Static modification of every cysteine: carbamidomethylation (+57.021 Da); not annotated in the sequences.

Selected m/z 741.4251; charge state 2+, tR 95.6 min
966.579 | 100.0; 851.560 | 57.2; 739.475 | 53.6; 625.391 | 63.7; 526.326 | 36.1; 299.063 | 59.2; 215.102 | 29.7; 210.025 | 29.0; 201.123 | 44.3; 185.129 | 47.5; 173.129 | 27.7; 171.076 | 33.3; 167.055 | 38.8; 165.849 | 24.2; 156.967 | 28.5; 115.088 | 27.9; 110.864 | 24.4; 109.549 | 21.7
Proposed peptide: LSTDVDLIVEVLR[Label:13C(6)15N(4)]
Probability correct: 99%
Mods: a heavy SILAC label on R13
Chemical formula: C59[13C]6H114N12[15N]4O22
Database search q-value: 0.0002
Source protein: La-related protein 4B (LARP4B, Q92615)
Position in protein: 203-215
Organism: Homo sapiens
Observed mass: 1480.836 Da
Stretches of unproven order: L1-S2, T3-V5, E10-L12
Assignments: y1+ at 185.13 | y4+ at 526.33 | y5+ at 625.39 | y7+ at 851.56 | y8+ at 966.58 | b2+ at 201.12 | a2+ at 173.13 | int. DV at 215.10

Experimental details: Species: Homo sapiens. Conditions of this sample: strain: HEK293; material: cells; extract: streptavidin pulldown; silac mix: light naive cells vs heavy SBP-tagged eIF4A1-expressing cells. The peptides come from proteins digested with trypsin. The instrument was Q Exactive.